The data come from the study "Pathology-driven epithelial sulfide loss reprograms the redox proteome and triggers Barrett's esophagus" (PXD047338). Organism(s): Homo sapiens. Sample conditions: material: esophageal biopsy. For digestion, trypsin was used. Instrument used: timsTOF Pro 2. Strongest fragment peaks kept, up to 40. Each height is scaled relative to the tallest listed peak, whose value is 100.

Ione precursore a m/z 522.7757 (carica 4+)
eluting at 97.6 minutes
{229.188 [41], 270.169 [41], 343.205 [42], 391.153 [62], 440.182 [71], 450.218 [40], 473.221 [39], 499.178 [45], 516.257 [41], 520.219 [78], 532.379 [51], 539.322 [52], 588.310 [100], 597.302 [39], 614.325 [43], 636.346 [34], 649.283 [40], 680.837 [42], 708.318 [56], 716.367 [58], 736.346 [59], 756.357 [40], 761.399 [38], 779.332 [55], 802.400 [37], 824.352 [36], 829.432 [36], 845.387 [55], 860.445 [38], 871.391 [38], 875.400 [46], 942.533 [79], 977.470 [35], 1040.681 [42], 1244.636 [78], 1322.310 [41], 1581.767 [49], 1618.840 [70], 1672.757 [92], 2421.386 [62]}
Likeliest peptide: IIAATIENAQPILQIDNAR with an aluminium ion in place of three protons (+23.958 Da) (unlocalised)
Chance of being right: 0.40
Measured neutral mass: 2087.074 Da
Annotation:
ion	m/z
y5	588.31
y6	716.37
y8	942.53
y14	1618.84
y15²⁺	860.45